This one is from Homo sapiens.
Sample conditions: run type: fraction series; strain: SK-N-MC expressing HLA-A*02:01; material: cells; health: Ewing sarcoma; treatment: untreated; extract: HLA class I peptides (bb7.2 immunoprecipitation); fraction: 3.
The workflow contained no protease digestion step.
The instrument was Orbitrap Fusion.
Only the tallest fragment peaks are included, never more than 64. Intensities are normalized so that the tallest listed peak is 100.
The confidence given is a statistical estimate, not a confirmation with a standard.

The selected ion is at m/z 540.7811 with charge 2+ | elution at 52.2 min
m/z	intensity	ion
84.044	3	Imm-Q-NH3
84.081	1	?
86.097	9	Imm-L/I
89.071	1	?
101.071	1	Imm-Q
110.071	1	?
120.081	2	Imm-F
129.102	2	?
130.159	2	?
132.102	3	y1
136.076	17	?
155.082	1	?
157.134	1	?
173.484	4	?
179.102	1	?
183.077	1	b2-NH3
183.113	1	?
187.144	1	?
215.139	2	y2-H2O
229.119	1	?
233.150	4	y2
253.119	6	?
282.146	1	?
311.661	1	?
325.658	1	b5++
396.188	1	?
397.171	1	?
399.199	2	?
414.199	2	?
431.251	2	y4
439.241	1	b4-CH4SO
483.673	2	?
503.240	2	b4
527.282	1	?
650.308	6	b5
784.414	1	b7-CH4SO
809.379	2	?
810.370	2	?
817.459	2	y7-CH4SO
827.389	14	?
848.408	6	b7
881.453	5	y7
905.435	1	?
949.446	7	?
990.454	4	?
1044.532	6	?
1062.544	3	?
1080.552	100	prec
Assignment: AQM[Oxidation]RFPTTL (prob. 0.99)
PTMs: oxidation on M3; Elemental formula: C47H77N13O14S; Calculated monoisotopic mass: 1079.5434 Da; Backbone bonds with an ion: 5 of 8; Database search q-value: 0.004; Taxon: Homo sapiens; Measured neutral mass: 1079.548 Da
Probable co-eluting peptide: QVADIDGQYA, 2+, precursor 540.25. Ions: 253.119 = y2, 414.199 = b4, 527.282 = b5, 827.389 = b8, 990.454 = b9